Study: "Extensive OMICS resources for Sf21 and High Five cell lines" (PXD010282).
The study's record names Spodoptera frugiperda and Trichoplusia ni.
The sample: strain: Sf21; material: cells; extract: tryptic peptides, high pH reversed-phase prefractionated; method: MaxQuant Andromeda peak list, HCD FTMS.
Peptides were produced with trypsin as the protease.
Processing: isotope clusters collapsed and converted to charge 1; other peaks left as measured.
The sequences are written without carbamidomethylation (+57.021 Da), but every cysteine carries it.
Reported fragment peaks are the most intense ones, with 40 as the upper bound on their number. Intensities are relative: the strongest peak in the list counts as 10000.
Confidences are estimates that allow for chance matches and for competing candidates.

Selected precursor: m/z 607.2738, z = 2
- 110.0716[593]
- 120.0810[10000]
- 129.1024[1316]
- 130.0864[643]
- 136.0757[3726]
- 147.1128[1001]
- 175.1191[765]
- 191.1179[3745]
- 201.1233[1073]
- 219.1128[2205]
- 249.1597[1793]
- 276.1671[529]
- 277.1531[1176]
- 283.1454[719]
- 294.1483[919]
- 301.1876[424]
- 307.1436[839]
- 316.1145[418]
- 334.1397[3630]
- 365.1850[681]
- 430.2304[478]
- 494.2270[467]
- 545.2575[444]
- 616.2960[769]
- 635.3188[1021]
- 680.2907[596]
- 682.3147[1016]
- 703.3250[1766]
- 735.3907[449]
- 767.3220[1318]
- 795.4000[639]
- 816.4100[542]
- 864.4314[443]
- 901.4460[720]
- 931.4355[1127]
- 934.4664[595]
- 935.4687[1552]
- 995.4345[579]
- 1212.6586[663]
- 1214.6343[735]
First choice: FADLSADEAM[Oxidation]K (0.99)
Chemical formula: C51H80N12O20S
Calculated monoisotopic mass: 1212.5333 Da
Mass error: -0.2 ppm
Backbone bonds with an ion: 8 of 10
From protein: LOW QUALITY PROTEIN: TRPL translocation defect protein 14-like (LOC118267071, A0A9R0D1G5)
Residues: 57-67
Order not fixed by the main ion series: F1-A2, A6-D7
Explained peaks: 120.0810 [imm F], 129.1024 [y1-H2O], 130.0864 [y1-NH3], 147.1128 [y1], 191.1179 [a2], 201.1233 [int LS], 219.1128 [b2], 294.1483 [y2], 301.1876 [y3-CH4SO], 316.1145 [int ADE], 334.1397 [b3], 365.1850 [y3], 430.2304 [y4-CH4SO], 494.2270 [y4], 545.2575 [y5-CH4SO], 616.2960 [y6-CH4SO], 680.2907 [y6], 703.3250 [y7-CH4SO], 767.3220 [y7], 816.4100 [y8-CH4SO], 931.4355 [y9-CH4SO], 995.4345 [y9]